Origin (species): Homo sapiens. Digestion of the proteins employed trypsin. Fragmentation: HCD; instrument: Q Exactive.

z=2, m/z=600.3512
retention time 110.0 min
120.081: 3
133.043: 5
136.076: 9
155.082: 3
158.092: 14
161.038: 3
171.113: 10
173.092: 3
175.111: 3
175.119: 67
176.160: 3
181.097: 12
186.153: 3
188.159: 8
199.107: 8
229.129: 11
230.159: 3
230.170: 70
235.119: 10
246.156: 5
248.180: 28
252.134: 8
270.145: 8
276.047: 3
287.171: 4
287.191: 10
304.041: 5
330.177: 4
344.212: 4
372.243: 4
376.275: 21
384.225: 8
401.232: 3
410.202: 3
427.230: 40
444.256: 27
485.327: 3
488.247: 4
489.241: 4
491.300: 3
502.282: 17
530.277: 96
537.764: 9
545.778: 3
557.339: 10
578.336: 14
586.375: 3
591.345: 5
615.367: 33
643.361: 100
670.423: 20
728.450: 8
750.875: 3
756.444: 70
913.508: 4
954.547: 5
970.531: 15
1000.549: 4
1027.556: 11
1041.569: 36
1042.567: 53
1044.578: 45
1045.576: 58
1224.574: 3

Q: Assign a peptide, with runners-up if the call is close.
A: [TMT6plex]-GGGQ[Deamidated]IIPTAR - 0.99

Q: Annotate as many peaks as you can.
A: y1 at 175.12 | y2 at 246.16 | y4 at 444.26 | y5 at 557.34 | y6 at 670.42 | y9 at 913.51 | b1 at 287.19 | b2 at 344.21 | b3 at 401.23 | b4 at 530.28 | b5 at 643.36 | b6 at 756.44 | b8 at 954.55 | y1-NH3 at 158.09 | y2-NH3 at 229.13 | y3-NH3 at 330.18 | y4-NH3 at 427.23 | a4 at 502.28 | a5 at 615.37 | a6 at 728.45 | p-H2O++ at 591.35 | int(TA-H2O) at 155.08 | int(PT-CO) at 171.11 | int(TA) at 173.09 | int(PT-H2O) at 181.10 | int(PT) at 199.11 | int(PTA-H2O) at 252.13 | int(PTA) at 270.15 | tag ion at 230.17